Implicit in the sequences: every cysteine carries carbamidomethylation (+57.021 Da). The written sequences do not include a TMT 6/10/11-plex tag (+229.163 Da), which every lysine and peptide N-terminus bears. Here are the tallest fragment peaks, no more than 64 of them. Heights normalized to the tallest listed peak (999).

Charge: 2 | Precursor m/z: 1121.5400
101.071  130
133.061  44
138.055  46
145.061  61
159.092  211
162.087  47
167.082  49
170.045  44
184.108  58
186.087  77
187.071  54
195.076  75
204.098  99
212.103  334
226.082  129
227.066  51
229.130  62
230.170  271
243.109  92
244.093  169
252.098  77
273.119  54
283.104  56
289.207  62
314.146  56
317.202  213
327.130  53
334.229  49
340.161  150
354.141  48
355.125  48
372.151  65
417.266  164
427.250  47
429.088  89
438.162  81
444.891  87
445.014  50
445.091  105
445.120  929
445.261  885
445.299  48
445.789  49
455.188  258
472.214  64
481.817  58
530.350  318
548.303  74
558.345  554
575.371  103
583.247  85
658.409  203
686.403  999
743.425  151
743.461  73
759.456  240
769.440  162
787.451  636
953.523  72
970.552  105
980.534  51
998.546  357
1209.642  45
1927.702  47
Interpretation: SQIQTPNPNQDQWSGQNA, 0.90
PTMs: only the fixed ones | Calculated mass: 2241.0613 Da | Matched intensity: 71% | Cleavages seen: 8 of 17 | Neutral mass: 2241.065 Da | Termini: one end was not made by the enzyme | Order not fixed by the main ion series: P6-N7, P8-N9, Q10-Q16, N17-A18
Ions assigned: 204.098 = y2, 317.202 = b1, 445.261 = b2, 558.345 = b3, 686.403 = b4, 787.451 = b5, 998.546 = b7, 1209.642 = b9, 186.087 = y2-H2O, 187.071 = y2-NH3, 314.146 = y3-H2O, 372.151 = y4-NH3, 427.250 = b2-H2O, 769.440 = b5-H2O, 980.534 = b7-H2O, 289.207 = a1, 417.266 = a2, 530.350 = a3, 658.409 = a4, 759.456 = a5, 970.552 = a7, 145.061 = int(SG), 184.108 = int(PN-CO), 212.103 = int(PN), 243.109 = int(NQ), 244.093 = int(QD), 273.119 = int(SGQ), 340.161 = int(PNQ), 455.188 = int(PNQD), 583.247 = int(PNQDQ), 101.071 = imm Q, 159.092 = imm W, 230.170 = intact tag

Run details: This sample is of Homo sapiens origin. Conditions of this sample: material: seminal plasma. Protein digestion was performed with trypsin. Fragmentation: HCD; instrument: LTQ Orbitrap Velos.